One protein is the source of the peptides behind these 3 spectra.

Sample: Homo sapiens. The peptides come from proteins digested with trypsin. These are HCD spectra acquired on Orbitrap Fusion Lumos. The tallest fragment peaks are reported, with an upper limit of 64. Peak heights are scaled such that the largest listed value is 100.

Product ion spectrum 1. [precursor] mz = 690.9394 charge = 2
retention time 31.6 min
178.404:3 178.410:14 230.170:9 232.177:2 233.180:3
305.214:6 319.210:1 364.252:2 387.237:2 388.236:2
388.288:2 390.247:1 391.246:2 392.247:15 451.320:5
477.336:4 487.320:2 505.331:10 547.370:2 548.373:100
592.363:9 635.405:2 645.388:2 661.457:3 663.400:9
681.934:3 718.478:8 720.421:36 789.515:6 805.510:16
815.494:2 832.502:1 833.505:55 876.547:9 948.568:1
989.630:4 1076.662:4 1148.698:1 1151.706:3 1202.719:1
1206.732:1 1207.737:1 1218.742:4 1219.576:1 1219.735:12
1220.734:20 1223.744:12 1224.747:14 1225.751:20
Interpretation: (+304.21)-SISAGIPK(+304.21), 99%
Fragment annotation: {"intact tag": 305.214, "a1": 364.252, "b1": 392.247, "y1": 451.320, "a2": 477.336, "b2-H2O": 487.320, "b2": 505.331, "y2": 548.373, "b3": 592.363, "a4": 635.405, "b4-H2O": 645.388, "y3": 661.457, "b4": 663.400, "prec-H2O^2": 681.934, "y4": 718.478, "b5": 720.421, "y5": 789.515, "a6": 805.510, "b6-H2O": 815.494, "b6": 833.505, "y6": 876.547, "y7": 989.630}

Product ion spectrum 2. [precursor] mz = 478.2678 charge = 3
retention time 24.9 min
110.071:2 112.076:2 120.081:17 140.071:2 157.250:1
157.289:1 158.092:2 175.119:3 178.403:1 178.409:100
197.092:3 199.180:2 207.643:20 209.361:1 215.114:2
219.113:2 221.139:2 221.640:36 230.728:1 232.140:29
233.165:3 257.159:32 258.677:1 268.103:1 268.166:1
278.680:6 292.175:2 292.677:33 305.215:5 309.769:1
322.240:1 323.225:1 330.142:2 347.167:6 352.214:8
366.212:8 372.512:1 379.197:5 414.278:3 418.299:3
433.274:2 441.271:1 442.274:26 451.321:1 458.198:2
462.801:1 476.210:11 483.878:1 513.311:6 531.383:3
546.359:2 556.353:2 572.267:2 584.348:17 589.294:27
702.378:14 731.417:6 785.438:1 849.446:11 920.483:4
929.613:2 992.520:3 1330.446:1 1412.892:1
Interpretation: (+304.21)-HAAFLLEDGR, 99%
Fragment annotation: {"imm H": 110.071, "imm F": 120.081, "y1-NH3": 158.092, "y1": 175.119, "y2-NH3": 215.114, "internal-AF": 219.113, "b1^2": 221.640, "y2": 232.140, "b2^2": 257.159, "b3^2": 292.677, "intact tag": 305.215, "y3-NH3": 330.142, "y3": 347.167, "b4^2": 366.212, "a1": 414.278, "b1": 442.274, "y4-H2O": 458.198, "y4": 476.210, "b2": 513.311, "a3": 556.353, "y5-NH3": 572.267, "b3": 584.348, "y5": 589.294, "y6": 702.378, "b4": 731.417, "y7": 849.446, "y8": 920.483}

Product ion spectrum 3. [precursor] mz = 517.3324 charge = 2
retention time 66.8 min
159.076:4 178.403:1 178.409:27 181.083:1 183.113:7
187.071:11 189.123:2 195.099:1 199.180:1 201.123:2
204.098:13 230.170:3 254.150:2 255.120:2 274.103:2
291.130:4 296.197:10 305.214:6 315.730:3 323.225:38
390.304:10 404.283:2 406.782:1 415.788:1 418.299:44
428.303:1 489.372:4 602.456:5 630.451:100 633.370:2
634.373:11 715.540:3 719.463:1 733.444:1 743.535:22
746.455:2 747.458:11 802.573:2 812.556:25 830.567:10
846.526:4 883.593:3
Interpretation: (+304.21)-IVLLSAN, 90%
Fragment annotation: {"internal-SA": 159.076, "internal-LS-H2O": 183.113, "y2-NH3": 187.071, "internal-LS": 201.123, "y2": 204.098, "y3-NH3": 274.103, "y3": 291.130, "intact tag": 305.214, "a1": 390.304, "b1": 418.299, "a2": 489.372, "a3": 602.456, "b3": 630.451, "a4": 715.540, "b4": 743.535, "a5": 802.573, "b5-H2O": 812.556, "b5": 830.567, "b6-H2O": 883.593}

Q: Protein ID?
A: E3 ubiquitin-protein ligase UBR5 (UBR5, O95071).